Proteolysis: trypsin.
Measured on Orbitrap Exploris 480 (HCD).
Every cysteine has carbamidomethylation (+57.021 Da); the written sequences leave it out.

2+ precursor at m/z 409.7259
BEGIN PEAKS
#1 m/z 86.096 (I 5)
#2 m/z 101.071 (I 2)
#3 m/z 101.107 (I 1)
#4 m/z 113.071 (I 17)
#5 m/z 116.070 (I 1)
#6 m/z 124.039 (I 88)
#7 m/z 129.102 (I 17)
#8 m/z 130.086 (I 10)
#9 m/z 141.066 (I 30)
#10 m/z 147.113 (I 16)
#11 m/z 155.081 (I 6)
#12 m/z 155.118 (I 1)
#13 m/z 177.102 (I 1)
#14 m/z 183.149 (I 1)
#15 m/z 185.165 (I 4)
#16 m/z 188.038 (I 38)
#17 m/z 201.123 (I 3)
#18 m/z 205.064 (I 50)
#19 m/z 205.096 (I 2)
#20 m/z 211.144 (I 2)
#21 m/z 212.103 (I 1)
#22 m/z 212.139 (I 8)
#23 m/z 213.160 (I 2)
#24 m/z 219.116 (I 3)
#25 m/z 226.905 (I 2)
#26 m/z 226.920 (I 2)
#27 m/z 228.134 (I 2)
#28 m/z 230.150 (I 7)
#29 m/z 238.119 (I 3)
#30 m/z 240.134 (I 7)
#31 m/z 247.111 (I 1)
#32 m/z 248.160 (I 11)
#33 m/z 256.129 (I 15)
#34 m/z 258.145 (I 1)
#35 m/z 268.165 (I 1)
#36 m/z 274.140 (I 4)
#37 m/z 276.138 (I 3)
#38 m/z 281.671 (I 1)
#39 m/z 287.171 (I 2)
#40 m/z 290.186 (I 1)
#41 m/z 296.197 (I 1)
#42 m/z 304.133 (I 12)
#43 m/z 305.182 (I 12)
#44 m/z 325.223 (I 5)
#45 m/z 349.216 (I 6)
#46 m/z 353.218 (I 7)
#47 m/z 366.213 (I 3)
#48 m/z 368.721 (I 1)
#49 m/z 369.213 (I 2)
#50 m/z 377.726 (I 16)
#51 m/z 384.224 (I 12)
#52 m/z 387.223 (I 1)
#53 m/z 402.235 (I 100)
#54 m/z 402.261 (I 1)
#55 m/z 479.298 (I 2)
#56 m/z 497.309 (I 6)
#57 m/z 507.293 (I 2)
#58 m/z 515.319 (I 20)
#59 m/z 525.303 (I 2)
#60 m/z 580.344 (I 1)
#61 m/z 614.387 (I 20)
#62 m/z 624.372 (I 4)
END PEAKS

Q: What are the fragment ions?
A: y4 (402.235); b2 (205.064); b2-64 (141.066); y6 (614.387); y5 (515.319); y1-18 (129.102); precursor-64(2+) (377.726); y1 (147.113); internal-PGT (256.129); y3 (305.182); y4-18 (384.224); b3 (304.133); y2 (248.160); y1-17 (130.086); b3-64 (240.134); y2-18 (230.150); b4-64 (353.218); internal-PG (155.081); y5-18 (497.309); imm(L/I) (86.096); internal-VL-28 (185.165); internal-M(+15.99)V-28 (219.116); a3 (276.138); internal-PGT-18 (238.119); b6-64 (507.293); internal-VL (213.160); internal-LPGT (369.213); internal-LP (211.144); y3-18 (287.171); imm(K) (101.107); internal-LP-28 (183.149); internal-LPG (268.165); internal-M(+15.99)V (247.111)

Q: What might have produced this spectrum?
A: GM(+15.99)VLPGTK - firm, 99%

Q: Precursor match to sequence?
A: The theoretical m/z is 409.7257, which gives an error of +0.6 ppm.

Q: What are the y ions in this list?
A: y1, y2, y3, y4, y5 and y6.

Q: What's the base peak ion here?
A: The peak at m/z 402.235 belongs to y4, i.e. the last 4 residues (PGTK), charge 1+.